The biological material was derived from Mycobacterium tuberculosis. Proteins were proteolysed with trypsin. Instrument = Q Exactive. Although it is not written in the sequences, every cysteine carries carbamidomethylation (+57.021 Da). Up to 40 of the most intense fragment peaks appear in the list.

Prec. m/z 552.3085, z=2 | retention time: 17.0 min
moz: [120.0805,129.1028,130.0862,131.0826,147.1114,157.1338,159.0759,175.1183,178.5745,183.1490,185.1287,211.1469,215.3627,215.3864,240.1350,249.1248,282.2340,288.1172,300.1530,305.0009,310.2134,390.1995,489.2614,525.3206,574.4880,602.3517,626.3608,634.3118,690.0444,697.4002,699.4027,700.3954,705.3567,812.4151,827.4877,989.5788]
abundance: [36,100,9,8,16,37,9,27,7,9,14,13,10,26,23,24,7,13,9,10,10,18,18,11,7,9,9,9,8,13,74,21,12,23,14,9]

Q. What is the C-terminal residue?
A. K = lysine.

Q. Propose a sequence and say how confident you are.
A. FEKPIVAGDK (near certain)

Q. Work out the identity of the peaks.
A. y1+ at 147.1114, y4+ at 390.1995, y5+ at 489.2614, y6+ at 602.3517, y7+ at 699.4027, y8+ at 827.4877, y1-H2O+ at 129.1028, y1-NH3+ at 130.0862, b6-NH3+ at 697.4002, a2+ at 249.1248, int. PIV at 310.2134, F immonium at 120.0805

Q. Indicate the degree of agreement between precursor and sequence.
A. With a calculated m/z of 552.3084, the error comes to +0.2 ppm.

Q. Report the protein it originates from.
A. UPF0336 protein Rv0635 (Rv0635, P9WFK1), residues 93 to 102.

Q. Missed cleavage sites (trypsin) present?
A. None present.